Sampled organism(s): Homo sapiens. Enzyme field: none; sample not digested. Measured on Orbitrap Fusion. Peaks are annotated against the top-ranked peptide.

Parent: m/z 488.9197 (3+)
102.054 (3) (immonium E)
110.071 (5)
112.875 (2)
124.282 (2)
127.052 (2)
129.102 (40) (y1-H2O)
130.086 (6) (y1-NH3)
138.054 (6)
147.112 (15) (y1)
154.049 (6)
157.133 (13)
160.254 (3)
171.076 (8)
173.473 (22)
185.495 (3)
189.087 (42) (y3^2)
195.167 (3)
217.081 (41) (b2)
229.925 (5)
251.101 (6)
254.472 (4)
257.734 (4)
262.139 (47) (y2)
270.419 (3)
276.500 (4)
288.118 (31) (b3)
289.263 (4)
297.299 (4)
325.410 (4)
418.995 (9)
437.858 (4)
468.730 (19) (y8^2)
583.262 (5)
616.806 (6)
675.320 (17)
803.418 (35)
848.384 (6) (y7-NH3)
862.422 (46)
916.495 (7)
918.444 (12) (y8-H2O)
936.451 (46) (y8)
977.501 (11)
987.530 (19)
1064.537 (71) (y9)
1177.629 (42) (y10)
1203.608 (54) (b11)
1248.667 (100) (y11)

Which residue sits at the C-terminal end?
Lysine, written K.

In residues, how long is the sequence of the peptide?
13 residues.

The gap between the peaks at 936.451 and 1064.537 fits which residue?
Observed 128.086, residue mass 128.095, matched to lysine (K).

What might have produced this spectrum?
SEAIKAFRGQDDK (very high)

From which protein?
EH domain-containing protein 4 (EHD4, Q9H223), residues 204 to 216.